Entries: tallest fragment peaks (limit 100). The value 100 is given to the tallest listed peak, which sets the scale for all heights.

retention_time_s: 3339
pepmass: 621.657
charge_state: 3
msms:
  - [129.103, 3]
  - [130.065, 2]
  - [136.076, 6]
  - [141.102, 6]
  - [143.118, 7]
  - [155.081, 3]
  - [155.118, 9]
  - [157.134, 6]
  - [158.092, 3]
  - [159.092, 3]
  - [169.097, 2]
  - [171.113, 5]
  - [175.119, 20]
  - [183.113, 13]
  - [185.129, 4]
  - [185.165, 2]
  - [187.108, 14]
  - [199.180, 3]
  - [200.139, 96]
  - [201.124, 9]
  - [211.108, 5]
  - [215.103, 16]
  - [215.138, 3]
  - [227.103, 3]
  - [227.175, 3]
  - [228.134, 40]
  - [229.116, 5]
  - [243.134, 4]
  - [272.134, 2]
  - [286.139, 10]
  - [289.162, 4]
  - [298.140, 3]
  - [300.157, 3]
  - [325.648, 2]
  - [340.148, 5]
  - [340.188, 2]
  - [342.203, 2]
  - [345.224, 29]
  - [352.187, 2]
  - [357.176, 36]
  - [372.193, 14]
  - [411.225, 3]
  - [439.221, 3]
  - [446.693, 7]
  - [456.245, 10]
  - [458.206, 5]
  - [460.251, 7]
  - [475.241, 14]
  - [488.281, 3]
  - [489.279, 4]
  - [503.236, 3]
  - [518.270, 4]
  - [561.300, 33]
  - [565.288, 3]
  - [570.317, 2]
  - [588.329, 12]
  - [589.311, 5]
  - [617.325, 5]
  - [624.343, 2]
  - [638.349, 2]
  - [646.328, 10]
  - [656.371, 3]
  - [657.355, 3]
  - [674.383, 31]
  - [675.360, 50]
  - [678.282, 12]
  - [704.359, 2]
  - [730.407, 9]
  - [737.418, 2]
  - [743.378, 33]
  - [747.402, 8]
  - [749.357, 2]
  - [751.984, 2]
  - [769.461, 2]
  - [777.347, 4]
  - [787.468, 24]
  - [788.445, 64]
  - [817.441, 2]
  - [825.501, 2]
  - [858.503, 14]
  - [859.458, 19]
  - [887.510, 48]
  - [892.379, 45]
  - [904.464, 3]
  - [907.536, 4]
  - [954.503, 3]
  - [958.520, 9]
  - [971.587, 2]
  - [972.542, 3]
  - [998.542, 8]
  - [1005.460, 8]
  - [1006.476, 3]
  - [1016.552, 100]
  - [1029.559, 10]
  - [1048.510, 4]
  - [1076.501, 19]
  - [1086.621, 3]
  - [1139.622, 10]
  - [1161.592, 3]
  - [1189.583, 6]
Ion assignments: 175.12 y1, 345.22 y3, 460.25 y4, 561.30 y5, 674.38 y6, 787.47 y7, 858.50 y8, 971.59 y9, 1086.62 y10, 678.28 b6, 777.35 b7, 892.38 b8, 446.69 b8++, 1005.46 b9, 503.24 b9++, 1076.50 b10, 1189.58 b11, 158.09 y1-NH3, 656.37 y6-H2O, 657.36 y6-NH3, 769.46 y7-H2O, 749.36 a7, 1048.51 a10, 1161.59 a11, 286.14 int. DGL, 300.16 int. DLA, 136.08 Y immonium
Best match: ERGDGYVDLALLTDGLR, 99%
Mods: none; Molecular formula: C80H131N23O28; Calculated monoisotopic mass: 1861.9534 Da; Matched intensity: 27%; Cleavages seen: 10 of 16; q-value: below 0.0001; Taxon: Frankia alni; Neutral mass: 1861.949 Da; Order taken from the database: E1-Y6, G15-L16

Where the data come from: Sample source (organism): Frankia alni ACN14a. Experimental condition: strain: ACN14a. The protein sample was treated with trypsin for digestion. The experiment used Q Exactive as its mass spectrometer.